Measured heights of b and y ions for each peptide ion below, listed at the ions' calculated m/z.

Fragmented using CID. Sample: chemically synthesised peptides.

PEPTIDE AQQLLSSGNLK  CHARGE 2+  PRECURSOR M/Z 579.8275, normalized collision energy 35
1087.6106 1 = y10
1012.5422 131 = b10
959.5520 806 = y9
899.4581 70 = b9
831.4935 480 = y8
785.4152 35 = b8
728.3937 88 = b7
718.4094 664 = y7
641.3617 199 = b6
605.3253 999 = y6
554.3297 646 = b5
544.3090 65 = y10 2+
518.2933 393 = y5
480.2797 193 = y9 2+
441.2456 323 = b4
431.2613 260 = y4
416.2504 1 = y8 2+
374.2398 75 = y3
359.7083 4 = y7 2+
328.1616 222 = b3
303.1663 1 = y6 2+
260.1969 53 = y2
200.1030 188 = b2

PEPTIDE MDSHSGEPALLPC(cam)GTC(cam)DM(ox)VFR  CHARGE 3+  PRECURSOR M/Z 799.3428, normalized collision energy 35
1553.6722 1 = b15
1484.6694 2 = y12
1452.6246 16 = b14
1395.6031 3 = b13
1371.5854 29 = y11
1258.5013 462 = y10
1235.5725 4 = b12
1161.4486 33 = y9
1138.5198 619 = b11
1111.4547 106 = b20 2+
1075.4768 19 = y19 2+
1037.9205 66 = b19 2+
1025.4357 234 = b10
1001.4179 64 = y8
988.3863 53 = b18 2+
963.4313 18 = y17 2+
944.3964 30 = y7
914.8686 20 = b17 2+
912.3516 54 = b9
891.4046 15 = y15 2+
857.3551 33 = b16 2+
843.3488 57 = y6
841.3145 49 = b8
826.8833 93 = y14 2+
778.3569 114 = y13 2+
777.3398 171 = b15 2+
744.2617 91 = b7
742.8384 61 = y12 2+
726.8159 58 = b14 2+
698.3052 81 = b13 2+
686.2963 218 = y11 2+
683.3181 63 = y5
629.7543 999 = y10 2+
618.2899 43 = b12 2+
615.2191 27 = b6
581.2279 46 = y9 2+
569.7635 440 = b11 2+
568.2912 34 = y4
558.1977 21 = b5
513.2215 135 = b10 2+
501.2126 16 = y8 2+
471.1656 16 = b4
456.6794 28 = b9 2+
422.1780 24 = y6 2+
421.2558 32 = y3
421.1609 32 = b8 2+
342.1627 11 = y5 2+
334.1067 4 = b3
322.1874 18 = y2
308.1132 3 = b6 2+
284.6492 5 = y4 2+

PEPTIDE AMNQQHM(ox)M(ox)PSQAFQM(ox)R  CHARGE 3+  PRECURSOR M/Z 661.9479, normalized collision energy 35
1316.5181 1 = b11
1274.5326 3 = y10
1188.4595 16 = b10
1127.4972 7 = y9
1101.4275 7 = b9
1004.3747 238 = b8
980.4619 313 = y8
956.8997 11 = y15 2+
905.3624 29 = b15 2+
891.3795 999 = y14 2+
883.4091 177 = y7
857.3393 41 = b7
834.3580 162 = y13 2+
831.8447 9 = b14 2+
796.3770 372 = y6
770.3287 184 = y12 2+
767.8154 75 = b13 2+
710.3039 65 = b6
706.2994 294 = y11 2+
694.2812 293 = b12 2+
668.3185 264 = y5
597.2814 472 = y4
594.7334 806 = b10 2+
573.2449 146 = b5
564.2523 92 = y9 2+
551.2173 76 = b9 2+
502.6910 320 = b8 2+
490.7346 501 = y8 2+
450.2129 203 = y3
445.1864 66 = b4
442.2082 17 = y7 2+
429.1733 51 = b7 2+
398.6922 23 = y6 2+
322.1544 25 = y2
317.1278 47 = b3
299.1443 29 = y4 2+
203.0849 42 = b2

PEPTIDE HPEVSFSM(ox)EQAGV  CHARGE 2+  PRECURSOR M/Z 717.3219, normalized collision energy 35
1316.5576 4 = b12
1296.5776 2 = y12
1259.5361 27 = b11
1199.5249 11 = y11
1188.4990 171 = b10
1070.4823 11 = y10
1060.4404 67 = b9
971.4139 59 = y9
931.3978 69 = b8
884.3818 26 = y8
784.3624 22 = b7
737.3134 75 = y7
697.3304 110 = b6
658.7824 491 = b12 2+
650.2814 193 = y6
630.2717 999 = b11 2+
594.7531 111 = b10 2+
550.2620 30 = b5
530.7239 26 = b9 2+
503.2460 19 = y5
466.2025 8 = b8 2+
463.2299 48 = b4
374.2034 24 = y4
364.1616 4 = b3
246.1448 35 = y3
235.1190 12 = b2

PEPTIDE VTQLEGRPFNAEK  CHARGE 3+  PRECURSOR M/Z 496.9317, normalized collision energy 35
1160.6058 1 = y10
1142.5953 2 = b10
1047.5217 1 = y9
1028.5524 1 = b9
918.4792 3 = y8
861.4577 1 = y7
784.4312 5 = b7
705.3566 67 = y6
695.3597 581 = y12 2+
671.8411 9 = b12 2+
644.8359 999 = y11 2+
628.3301 4 = b6
608.3038 4 = y5
607.3198 4 = b11 2+
580.8066 345 = y10 2+
571.3086 38 = b5
524.2645 198 = y9 2+
459.7432 231 = y8 2+
442.2660 37 = b4
392.7192 41 = b7 2+
353.1819 21 = y6 2+
347.1925 2 = y3
329.1819 36 = b3
276.1554 3 = y2
231.1214 2 = y4 2+
201.1234 134 = b2
174.0999 6 = y3 2+
147.1128 2 = y1

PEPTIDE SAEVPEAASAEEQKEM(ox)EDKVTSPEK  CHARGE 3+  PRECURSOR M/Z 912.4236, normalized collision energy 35
1947.8124 1 = b18
1893.8746 1 = y16
1822.8375 1 = y15
1703.7429 1 = b16
1564.7523 1 = y13
1436.6937 1 = y12
1324.6158 1 = y24 2+
1308.5988 1 = y11
1299.5699 1 = b13
1295.0791 3 = b24 2+
1289.0973 31 = y23 2+
1230.5577 2 = b23 2+
1224.5759 54 = y22 2+
1182.0314 4 = b22 2+
1179.5562 3 = y10
1175.0417 999 = y21 2+
1171.5114 2 = b12
1138.5154 1 = b21 2+
1126.5154 22 = y20 2+
1087.9916 3 = b20 2+
1061.9940 24 = y19 2+
1042.4688 1 = b11
1038.4573 2 = b19 2+
1032.5208 1 = y9
1026.4755 32 = y18 2+
990.9570 32 = y17 2+
974.4099 2 = b18 2+
947.4409 11 = y16 2+
903.4782 27 = y8
852.3751 1 = b16 2+
847.4011 6 = y14 2+
842.3890 4 = b9
788.4512 8 = y7
782.8798 3 = y13 2+
755.3570 5 = b8
714.3361 1 = b14 2+
684.3199 5 = b7
660.3563 2 = y6
654.8030 3 = y11 2+
613.2828 1 = b6
590.2817 3 = y10 2+
561.2878 4 = y5
516.7640 1 = y9 2+
484.2402 1 = b5
460.2402 2 = y4
452.2427 1 = y8 2+
394.7292 4 = y7 2+
387.1874 30 = b4
373.2082 3 = y3
288.1190 27 = b3
276.1554 1 = y2

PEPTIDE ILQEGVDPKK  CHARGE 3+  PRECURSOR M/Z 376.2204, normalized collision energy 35
900.4785 1 = y8
772.4199 21 = y7
755.3934 66 = b7
643.3774 43 = y6
640.3665 19 = b6
586.3559 7 = y5
541.2980 42 = b5
507.2849 740 = y9 2+
490.7742 9 = b9 2+
487.2875 75 = y4
484.2766 28 = b4
450.7429 999 = y8 2+
386.7136 42 = y7 2+
372.2605 3 = y3
355.2340 63 = b3
322.1923 82 = y6 2+
293.6816 5 = y5 2+
275.2078 12 = y2
244.1474 44 = y4 2+
227.1754 388 = b2
186.6339 210 = y3 2+
147.1128 23 = y1
138.1075 1 = y2 2+

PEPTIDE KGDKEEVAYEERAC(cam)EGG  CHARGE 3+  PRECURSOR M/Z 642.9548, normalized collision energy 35
1505.7230 1 = b13
1498.6115 1 = y13
1434.6859 1 = b12
1369.5688 1 = y12
1278.5848 1 = b11
1240.5262 6 = y11
1149.5422 9 = b10
1141.4579 68 = y10
1070.4208 178 = y9
1020.4996 35 = b9
926.4125 31 = b16 2+
907.3574 298 = y8
899.8810 344 = y16 2+
897.9018 999 = b15 2+
871.3703 23 = y15 2+
857.4363 162 = b8
833.3805 671 = b14 2+
813.8569 32 = y14 2+
786.3992 104 = b7
778.3148 276 = y7
753.3652 260 = b13 2+
749.8094 3 = y13 2+
717.8466 293 = b12 2+
687.3308 47 = b6
685.2881 6 = y12 2+
649.2722 86 = y6
620.7668 11 = y11 2+
575.2748 152 = b10 2+
571.2325 25 = y10 2+
558.2882 33 = b5
535.7140 154 = y9 2+
510.7535 135 = b9 2+
493.1711 55 = y5
454.1823 12 = y8 2+
429.2456 159 = b4
429.2218 159 = b8 2+
422.1340 77 = y4
393.7032 55 = b7 2+
389.6610 5 = y7 2+
344.1690 8 = b6 2+
325.1398 1 = y6 2+
301.1506 28 = b3
279.6477 2 = b5 2+
262.1034 41 = y3
215.1264 3 = b4 2+
186.1237 1 = b2

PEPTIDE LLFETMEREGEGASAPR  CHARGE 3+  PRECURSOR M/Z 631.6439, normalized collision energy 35
1335.6249 4 = b11
1289.5903 1 = y12
1206.5823 9 = b10
1158.5498 1 = y11
1149.5609 15 = b9
1029.5072 3 = y10
1020.5182 17 = b8
890.4202 43 = y16 2+
873.4061 27 = y9
864.4172 30 = b7
833.8781 999 = y15 2+
811.3799 7 = b15 2+
775.8614 129 = b14 2+
760.3439 179 = y14 2+
744.3635 62 = y8
735.3746 28 = b6
732.3454 244 = b13 2+
696.8268 173 = b12 2+
695.8226 168 = y13 2+
687.3420 59 = y7
668.3161 339 = b11 2+
645.2988 101 = y12 2+
604.3341 101 = b5
603.7948 101 = b10 2+
579.7785 103 = y11 2+
575.2841 107 = b9 2+
558.2994 260 = y6
515.2573 74 = y10 2+
510.7628 36 = b8 2+
503.2864 37 = b4
501.2780 86 = y5
437.2067 3 = y9 2+
430.2408 250 = y4
374.2438 26 = b3
372.6854 11 = y8 2+
344.1747 14 = y7 2+
343.2088 76 = y3
272.1717 24 = y2
251.1426 2 = y5 2+
227.1754 79 = b2
215.6241 2 = y4 2+

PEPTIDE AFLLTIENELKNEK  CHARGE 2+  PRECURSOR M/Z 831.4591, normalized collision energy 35
1515.8053 186 = b13
1443.8053 36 = y12
1386.7627 71 = b12
1330.7213 235 = y11
1272.7198 38 = b11
1217.6372 999 = y10
1144.6249 96 = b10
1116.5895 649 = y9
1031.5408 140 = b9
1003.5055 753 = y8
902.4982 28 = b8
874.4629 421 = y7
795.9405 85 = y13 2+
788.4553 38 = b7
760.4199 100 = y6
758.4063 50 = b13 2+
722.4063 353 = y12 2+
693.8850 14 = b12 2+
665.8643 381 = y11 2+
659.4127 66 = b6
631.3774 222 = y5
609.3223 207 = y10 2+
558.7984 44 = y9 2+
546.3286 103 = b5
518.2933 235 = y4
502.2564 21 = y8 2+
445.2809 83 = b4
390.1983 266 = y3
332.1969 310 = b3
276.1554 34 = y2

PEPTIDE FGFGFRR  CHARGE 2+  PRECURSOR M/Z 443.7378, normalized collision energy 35
739.3998 161 = y6
712.3566 762 = b6
682.3784 94 = y5
556.2554 83 = b5
535.3099 251 = y4
478.2885 92 = y3
409.1870 272 = b4
370.2036 507 = y6 2+
356.6819 56 = b6 2+
352.1656 235 = b3
341.6928 656 = y5 2+
331.2201 167 = y2
268.1586 123 = y4 2+
205.0972 454 = b2
175.1190 999 = y1